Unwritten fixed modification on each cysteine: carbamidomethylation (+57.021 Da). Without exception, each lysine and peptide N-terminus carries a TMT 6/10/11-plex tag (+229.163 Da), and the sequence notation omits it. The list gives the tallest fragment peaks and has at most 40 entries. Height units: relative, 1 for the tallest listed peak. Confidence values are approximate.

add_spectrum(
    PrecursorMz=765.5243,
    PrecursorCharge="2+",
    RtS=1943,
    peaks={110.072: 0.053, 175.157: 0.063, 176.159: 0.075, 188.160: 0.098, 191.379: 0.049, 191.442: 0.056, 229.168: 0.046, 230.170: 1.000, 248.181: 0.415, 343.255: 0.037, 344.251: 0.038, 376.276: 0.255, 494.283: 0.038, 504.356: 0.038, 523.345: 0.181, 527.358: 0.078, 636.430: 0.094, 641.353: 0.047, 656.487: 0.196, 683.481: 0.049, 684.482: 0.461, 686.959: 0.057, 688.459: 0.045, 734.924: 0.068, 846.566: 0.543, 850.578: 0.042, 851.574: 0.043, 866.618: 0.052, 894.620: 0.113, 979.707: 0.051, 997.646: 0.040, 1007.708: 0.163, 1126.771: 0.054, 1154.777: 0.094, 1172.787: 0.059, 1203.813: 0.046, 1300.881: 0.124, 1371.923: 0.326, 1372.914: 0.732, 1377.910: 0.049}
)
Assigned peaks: 230.170 [whole tag], 376.276 [y1], 504.356 [b5²⁺], 523.345 [y2], 636.430 [y3], 656.487 [a2], 684.482 [b2], 846.566 [y5], 894.620 [b4], 979.707 [a5], 1007.708 [b5], 1126.771 [a6], 1154.777 [b6]
Ranked matches:
1. PKPLLFK 0.98
PTMs: only the fixed ones
Molecular formula: C67[13C]12H131N12[15N]3O14
Precursor error: +1.8 ppm
Share of listed intensity explained: 53%
Backbone bonds with an ion: 4 of 6
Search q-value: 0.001
Protein: UDP-glucose:glycoprotein glucosyltransferase 1 (UGGT1, Q9NYU2)
Location: 175-181
Protein's organism: Homo sapiens
Precursor neutral mass: 1529.034 Da

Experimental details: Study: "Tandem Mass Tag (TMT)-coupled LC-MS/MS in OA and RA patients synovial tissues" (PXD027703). The specimen is from Homo sapiens. Recorded for this sample: run type: fraction series; material: synovial tissue; mixed groups: rheumatoid arthritis pools and osteoarthritis pools; extract: high pH reversed-phase peptide fraction. The digestion used trypsin. The spectra come from Q Exactive, and fragmentation was by HCD.